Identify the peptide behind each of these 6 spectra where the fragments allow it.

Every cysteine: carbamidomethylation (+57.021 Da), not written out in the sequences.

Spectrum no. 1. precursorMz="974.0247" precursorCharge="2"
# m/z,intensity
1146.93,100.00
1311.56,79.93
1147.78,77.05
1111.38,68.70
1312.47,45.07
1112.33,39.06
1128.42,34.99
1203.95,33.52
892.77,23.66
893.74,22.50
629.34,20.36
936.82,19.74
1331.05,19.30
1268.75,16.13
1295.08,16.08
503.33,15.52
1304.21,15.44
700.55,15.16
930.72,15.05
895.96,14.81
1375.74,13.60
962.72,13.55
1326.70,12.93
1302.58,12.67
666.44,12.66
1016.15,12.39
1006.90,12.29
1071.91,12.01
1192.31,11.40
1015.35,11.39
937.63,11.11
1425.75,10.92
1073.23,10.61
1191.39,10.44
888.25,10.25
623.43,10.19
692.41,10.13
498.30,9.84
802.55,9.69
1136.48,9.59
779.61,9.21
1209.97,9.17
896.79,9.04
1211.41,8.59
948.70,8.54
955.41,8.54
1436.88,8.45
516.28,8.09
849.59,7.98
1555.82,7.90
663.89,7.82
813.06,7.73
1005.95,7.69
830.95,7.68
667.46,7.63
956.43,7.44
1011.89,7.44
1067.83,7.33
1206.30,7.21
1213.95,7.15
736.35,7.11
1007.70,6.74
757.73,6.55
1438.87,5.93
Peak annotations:
- y5, 623.43
- y6, 736.35
- y7, 849.59
- y13, 1436.88
- y16(2+), 895.96
- b13, 1425.75
- b14-NH3, 1555.82
Proposed peptide: (carb)-LLLQGEADQSLLTFIDK
How sure: possible, 40%

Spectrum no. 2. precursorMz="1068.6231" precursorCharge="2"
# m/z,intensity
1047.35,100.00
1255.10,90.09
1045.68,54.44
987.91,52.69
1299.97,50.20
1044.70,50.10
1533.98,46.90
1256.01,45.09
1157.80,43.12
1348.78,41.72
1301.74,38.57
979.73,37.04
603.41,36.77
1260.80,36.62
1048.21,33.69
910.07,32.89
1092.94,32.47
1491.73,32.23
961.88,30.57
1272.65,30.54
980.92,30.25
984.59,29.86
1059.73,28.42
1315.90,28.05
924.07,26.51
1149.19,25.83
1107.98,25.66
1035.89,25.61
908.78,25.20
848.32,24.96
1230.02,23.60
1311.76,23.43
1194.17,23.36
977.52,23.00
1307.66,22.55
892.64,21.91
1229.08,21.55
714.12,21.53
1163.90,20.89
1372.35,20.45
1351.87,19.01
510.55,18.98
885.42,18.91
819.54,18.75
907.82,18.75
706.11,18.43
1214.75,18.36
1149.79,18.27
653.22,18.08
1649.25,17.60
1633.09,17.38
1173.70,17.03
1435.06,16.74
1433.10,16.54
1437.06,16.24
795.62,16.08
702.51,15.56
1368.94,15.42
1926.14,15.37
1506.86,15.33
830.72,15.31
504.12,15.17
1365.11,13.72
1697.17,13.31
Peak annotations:
- y5, 603.41
- y6, 702.51
- y8, 987.91
- y9, 1044.70
- y10, 1157.80
- y11, 1229.08
- y12, 1299.97
- b9, 908.78
- b10, 979.73
- b11, 1092.94
- b12, 1149.79
- b14, 1435.06
- b15, 1533.98
- b16, 1633.09
- b8-H2O, 819.54
- a5, 510.55
- p-H2O(2+), 1059.73
Proposed peptide: ILPTLEAVAALGNK(carb)VVESLR
How sure: possible, 40%

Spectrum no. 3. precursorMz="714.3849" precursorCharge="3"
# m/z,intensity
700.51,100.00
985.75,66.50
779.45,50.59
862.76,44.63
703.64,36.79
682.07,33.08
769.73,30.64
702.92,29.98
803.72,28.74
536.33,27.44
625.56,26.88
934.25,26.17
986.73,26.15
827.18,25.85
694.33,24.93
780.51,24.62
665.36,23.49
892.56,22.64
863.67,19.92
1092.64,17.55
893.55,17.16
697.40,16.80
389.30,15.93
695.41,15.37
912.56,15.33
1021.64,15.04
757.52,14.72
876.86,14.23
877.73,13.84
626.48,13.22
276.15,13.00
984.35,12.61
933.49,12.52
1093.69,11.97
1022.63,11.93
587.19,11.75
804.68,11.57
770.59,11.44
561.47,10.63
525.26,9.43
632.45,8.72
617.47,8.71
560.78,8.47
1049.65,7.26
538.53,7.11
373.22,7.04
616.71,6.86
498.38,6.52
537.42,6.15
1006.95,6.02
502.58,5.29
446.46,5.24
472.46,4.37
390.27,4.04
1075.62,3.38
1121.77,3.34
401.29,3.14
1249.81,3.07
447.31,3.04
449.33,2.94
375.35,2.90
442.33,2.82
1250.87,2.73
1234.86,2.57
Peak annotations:
- y2, 276.15
- y3, 389.30
- y4, 536.33
- y5, 665.36
- y6, 779.45
- y7, 892.56
- y8, 1021.64
- y9, 1092.64
- y13(2+), 769.73
- y14(2+), 827.18
- y15(2+), 862.76
- y17(2+), 985.75
- b9, 1049.65
- b9(2+), 525.26
- b10(2+), 560.78
- b11, 1249.81
- b11(2+), 625.56
- b12(2+), 682.07
- b14(2+), 803.72
- b15(2+), 876.86
- b16(2+), 933.49
- b17(2+), 984.35
- y9-NH3, 1075.62
- b3-NH3, 401.29
- b7-NH3, 757.52
- y4 iso1, 537.42
- y6 iso1, 780.51
- y8 iso1, 1022.63
- y9 iso1, 1093.69
- b11 iso1, 1250.87
Proposed peptide: (carb)-KFVADGIFKAELNEFLTR
How sure: likely, 75%
Next best: K(carb)FVADGIFKAELNEFLTR [unlikely, 5%]; KFVADGIFK(carb)AELNEFLTR [unlikely, 5%]
Same sequence; the site is what is uncertain.

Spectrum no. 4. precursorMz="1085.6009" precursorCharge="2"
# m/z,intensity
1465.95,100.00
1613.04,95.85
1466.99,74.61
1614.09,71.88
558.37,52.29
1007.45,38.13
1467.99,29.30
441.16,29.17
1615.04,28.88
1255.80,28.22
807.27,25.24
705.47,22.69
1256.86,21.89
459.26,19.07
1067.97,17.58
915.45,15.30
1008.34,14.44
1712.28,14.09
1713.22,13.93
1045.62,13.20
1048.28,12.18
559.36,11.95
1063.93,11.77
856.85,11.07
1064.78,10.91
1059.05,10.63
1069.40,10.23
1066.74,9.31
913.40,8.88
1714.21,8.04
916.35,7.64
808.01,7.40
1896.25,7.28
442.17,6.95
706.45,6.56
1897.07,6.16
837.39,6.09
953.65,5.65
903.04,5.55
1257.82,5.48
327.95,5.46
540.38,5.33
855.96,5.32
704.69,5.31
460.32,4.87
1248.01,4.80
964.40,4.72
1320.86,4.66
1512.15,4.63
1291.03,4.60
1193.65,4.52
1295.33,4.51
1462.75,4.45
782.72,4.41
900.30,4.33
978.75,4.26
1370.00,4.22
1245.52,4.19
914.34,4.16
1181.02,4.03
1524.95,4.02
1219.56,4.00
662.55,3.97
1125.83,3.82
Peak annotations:
- y10, 1045.62
- y12, 1255.80
- y14, 1465.95
- y15, 1613.04
- y15(2+), 807.27
- y16(2+), 856.85
- y17(2+), 913.40
- y19(2+), 1007.45
- b4, 459.26
- b6, 705.47
- b8, 915.45
- b10, 1125.83
- b17, 1896.25
- b4-H2O, 441.16
- b5-H2O, 540.38
- b5 or y6, 558.37
- b4 iso1, 460.32
- b6 iso1, 706.45
- b8 iso1, 916.35
- y12 iso1, 1256.86
- y14 iso1, 1466.99
- y15 iso1, 1614.09
- b17 iso1, 1897.07
Proposed peptide: (carb)-NSTIVFPLPIDMLQGIIGAK
How sure: unlikely, 35%

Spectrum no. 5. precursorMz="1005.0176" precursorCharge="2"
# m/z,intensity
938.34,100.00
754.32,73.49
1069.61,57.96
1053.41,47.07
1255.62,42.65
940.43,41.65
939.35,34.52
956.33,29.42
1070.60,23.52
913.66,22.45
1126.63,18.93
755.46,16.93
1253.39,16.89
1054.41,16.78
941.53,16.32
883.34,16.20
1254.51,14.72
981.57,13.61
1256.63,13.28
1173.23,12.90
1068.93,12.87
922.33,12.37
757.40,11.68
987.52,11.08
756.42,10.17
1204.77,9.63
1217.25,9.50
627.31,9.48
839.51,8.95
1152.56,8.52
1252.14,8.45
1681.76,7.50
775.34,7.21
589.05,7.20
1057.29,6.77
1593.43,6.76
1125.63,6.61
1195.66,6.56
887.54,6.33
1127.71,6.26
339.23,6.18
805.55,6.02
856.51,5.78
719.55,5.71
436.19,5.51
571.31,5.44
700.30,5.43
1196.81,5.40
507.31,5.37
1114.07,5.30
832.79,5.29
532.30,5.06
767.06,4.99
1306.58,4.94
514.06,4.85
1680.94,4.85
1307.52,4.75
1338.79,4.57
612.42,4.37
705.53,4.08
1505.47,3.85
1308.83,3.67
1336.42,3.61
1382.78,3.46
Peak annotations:
- y6, 754.32
- y7, 883.34
- y8, 940.43
- y9, 1053.41
- y10, 1152.56
- y11, 1253.39
- y12, 1382.78
- b4, 514.06
- b5, 627.31
- b8, 956.33
- b9, 1069.61
- b10, 1126.63
- b11, 1255.62
- b15, 1680.94
- y8-H2O, 922.33
- b7-H2O, 839.51
- b8-H2O, 938.34
- y6 iso1, 755.46
- b8-H2O iso1, 939.35
- y8 iso1, 941.53
- y9 iso1, 1054.41
- b9 iso1, 1070.60
- b10 iso1, 1127.71
- y11 iso1, 1254.51
- b11 iso1, 1256.63
Proposed peptide: (carb)-TIQQLETVLGEPLQSYF
How sure: likely, 75%

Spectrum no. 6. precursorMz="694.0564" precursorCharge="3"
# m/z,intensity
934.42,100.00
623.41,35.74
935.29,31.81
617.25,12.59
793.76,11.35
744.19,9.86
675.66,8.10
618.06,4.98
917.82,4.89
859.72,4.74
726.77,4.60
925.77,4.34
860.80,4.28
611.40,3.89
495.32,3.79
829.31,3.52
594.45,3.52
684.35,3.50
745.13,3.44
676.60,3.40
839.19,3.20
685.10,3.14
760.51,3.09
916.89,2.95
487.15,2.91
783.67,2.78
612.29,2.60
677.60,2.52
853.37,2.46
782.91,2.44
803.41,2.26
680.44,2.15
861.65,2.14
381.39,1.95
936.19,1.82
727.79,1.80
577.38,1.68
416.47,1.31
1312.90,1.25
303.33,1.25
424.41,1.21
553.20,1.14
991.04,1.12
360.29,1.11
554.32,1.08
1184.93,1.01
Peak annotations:
- y13(2+), 744.19
- y14(2+), 793.76
- y15(2+), 829.31
- y17(2+), 934.42
- b6, 594.45
Proposed peptide: (carb)-AVPLAVPLGQTEVFQALQR
How sure: probable, 85%

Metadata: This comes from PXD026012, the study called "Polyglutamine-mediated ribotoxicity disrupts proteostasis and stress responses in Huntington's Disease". Species in the dataset: Homo sapiens and Mus musculus. The protease here was trypsin. The fragment scans are low resolution (about ±0.5 m/z).